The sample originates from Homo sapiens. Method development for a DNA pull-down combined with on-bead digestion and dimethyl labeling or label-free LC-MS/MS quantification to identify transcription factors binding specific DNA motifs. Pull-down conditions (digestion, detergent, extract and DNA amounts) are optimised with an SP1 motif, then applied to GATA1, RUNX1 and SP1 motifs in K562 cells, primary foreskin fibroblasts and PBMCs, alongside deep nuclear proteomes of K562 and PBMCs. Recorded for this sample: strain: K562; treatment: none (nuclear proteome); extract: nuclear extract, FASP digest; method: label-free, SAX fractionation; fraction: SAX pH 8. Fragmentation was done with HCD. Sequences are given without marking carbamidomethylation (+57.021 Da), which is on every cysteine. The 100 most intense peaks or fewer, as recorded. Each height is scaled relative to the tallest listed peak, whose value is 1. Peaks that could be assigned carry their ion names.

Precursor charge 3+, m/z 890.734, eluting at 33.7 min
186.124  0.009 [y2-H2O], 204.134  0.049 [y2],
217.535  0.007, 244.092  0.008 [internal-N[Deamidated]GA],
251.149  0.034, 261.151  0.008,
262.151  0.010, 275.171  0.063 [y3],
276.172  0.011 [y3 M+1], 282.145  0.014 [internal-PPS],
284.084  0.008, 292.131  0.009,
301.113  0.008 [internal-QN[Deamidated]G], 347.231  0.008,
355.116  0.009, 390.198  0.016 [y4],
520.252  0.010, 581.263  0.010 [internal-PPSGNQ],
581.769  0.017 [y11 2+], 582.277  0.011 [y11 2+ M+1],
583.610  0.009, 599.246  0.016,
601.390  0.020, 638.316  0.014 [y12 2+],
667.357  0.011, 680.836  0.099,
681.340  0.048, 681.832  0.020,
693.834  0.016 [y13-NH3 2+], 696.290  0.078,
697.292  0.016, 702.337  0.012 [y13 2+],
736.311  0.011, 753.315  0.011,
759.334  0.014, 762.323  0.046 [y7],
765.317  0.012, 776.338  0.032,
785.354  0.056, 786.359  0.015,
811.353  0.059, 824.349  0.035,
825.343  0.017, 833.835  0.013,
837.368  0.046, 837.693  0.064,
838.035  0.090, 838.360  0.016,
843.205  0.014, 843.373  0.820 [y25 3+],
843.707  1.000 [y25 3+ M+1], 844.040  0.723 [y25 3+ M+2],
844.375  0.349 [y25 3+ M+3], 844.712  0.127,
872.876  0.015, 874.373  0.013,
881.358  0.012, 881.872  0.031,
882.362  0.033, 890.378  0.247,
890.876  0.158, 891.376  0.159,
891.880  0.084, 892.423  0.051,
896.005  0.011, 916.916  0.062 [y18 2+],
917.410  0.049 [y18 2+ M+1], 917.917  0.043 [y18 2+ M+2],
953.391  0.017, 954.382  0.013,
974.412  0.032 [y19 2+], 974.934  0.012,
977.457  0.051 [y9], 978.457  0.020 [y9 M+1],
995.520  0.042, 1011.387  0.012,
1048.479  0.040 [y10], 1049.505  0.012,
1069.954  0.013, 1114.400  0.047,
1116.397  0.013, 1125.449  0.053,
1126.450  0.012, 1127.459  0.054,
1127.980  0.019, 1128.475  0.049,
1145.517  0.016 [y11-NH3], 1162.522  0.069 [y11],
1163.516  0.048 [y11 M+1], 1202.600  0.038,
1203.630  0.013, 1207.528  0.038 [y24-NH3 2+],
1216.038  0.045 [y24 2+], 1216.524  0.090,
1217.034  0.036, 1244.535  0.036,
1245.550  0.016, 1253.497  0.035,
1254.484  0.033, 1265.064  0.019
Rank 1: AAPPSGNQN[Deamidated]GAEGDQINASKNEEDAGK
Certainty: 80%
Close rivals: AAPPSGN[Deamidated]QNGAEGDQINASKNEEDAGK 5%; none of these 15%
The doubt is over which residue is modified.
Species: Homo sapiens; Neutral mass: 2669.180 Da